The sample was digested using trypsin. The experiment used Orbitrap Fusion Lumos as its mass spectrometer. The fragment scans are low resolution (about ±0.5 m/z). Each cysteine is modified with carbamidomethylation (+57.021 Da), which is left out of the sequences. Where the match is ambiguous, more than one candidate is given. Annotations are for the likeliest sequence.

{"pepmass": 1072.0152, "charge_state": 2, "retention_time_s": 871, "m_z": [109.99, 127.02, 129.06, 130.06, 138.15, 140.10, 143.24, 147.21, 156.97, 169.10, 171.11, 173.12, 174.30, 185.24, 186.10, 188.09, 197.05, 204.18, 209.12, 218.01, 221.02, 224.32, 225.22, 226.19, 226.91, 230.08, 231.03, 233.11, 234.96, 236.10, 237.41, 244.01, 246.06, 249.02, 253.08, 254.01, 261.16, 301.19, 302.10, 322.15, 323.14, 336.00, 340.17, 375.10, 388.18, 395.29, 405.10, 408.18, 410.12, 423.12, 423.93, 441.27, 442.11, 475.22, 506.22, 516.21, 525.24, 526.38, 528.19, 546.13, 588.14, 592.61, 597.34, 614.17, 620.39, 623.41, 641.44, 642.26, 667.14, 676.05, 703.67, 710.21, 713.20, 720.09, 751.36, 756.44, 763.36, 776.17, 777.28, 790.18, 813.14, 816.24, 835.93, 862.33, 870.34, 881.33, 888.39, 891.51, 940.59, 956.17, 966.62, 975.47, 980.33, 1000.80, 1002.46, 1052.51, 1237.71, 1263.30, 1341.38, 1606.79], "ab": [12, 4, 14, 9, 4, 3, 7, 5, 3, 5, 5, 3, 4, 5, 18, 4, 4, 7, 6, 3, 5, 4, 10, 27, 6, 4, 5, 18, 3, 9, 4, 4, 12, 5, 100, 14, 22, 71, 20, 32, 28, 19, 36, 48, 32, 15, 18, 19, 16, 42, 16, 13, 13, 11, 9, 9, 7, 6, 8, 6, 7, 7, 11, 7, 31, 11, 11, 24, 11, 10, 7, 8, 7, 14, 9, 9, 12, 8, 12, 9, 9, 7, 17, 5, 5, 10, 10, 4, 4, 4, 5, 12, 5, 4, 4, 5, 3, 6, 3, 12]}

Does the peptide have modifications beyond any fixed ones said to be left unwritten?
Negative.

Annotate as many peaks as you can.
{"147.21": "y_1 +K", "204.18": "y_2 +G", "301.19": "y_3 +P", "388.18": "y_4 +S", "475.22": "y_5 +S", "253.08": "b_2 +DH", "340.17": "b_3 +S", "441.27": "b_4 +T", "667.14": "b_6 +PE", "881.33": "b_8 +TL", "129.06": "y_1-H2O", "186.10": "y_2-H2O", "234.96": "b_2-H2O", "322.15": "b_3-H2O", "423.12": "b_4-H2O", "225.22": "a_2", "940.59": "a_9", "109.99": "imm. H", "423.93": "b_4-H2O 13C"}

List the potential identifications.
1. DHSTPETLSIMDDLISSPGK, almost certain

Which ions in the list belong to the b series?
b2, b3, b4, b6 and b8.

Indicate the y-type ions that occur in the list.
y1, y2, y3, y4 and y5.

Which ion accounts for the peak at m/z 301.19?
The peak at m/z 301.19 is assigned to y_3, which represents the last 3 residues (PGK), charge 1+.

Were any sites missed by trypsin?
No site was missed.